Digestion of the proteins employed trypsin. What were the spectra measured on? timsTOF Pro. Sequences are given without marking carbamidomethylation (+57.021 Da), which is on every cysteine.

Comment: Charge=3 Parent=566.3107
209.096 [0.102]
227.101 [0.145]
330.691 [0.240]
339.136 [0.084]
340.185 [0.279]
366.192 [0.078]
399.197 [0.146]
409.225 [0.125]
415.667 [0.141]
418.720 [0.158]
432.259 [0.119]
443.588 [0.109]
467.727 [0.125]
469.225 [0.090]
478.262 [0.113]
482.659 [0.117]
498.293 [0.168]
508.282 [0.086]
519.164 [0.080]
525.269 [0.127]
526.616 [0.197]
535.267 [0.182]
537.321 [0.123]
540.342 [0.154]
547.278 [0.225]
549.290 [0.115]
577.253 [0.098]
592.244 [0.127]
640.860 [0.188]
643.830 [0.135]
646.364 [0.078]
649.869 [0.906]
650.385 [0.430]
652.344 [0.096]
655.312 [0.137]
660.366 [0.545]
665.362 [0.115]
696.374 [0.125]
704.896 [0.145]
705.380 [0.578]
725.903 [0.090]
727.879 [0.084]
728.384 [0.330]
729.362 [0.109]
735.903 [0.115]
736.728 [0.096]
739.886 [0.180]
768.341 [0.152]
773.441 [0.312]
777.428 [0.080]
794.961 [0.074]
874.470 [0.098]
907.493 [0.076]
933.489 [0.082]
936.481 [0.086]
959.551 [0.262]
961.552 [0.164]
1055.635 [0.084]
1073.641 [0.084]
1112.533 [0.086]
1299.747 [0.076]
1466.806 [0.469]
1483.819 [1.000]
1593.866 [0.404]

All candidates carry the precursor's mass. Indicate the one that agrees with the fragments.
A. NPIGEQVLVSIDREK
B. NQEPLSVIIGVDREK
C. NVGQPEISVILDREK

Answer: C
A count of matched b and y ions gives 5 for A, 3 for B and 9 for C.

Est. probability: 99%
Peak assignments: 227.101 = int(PE), 330.691 = y5++, 340.185 = int(PEI), 399.197 = b4, 432.259 = y3, 547.278 = y4, 640.860 = y11-H2O++, 649.869 = y11++, 660.366 = y5, 704.896 = y12-H2O++, 705.380 = y12-NH3++, 773.441 = y6, 959.551 = y8, 1466.806 = y13-NH3, 1483.819 = y13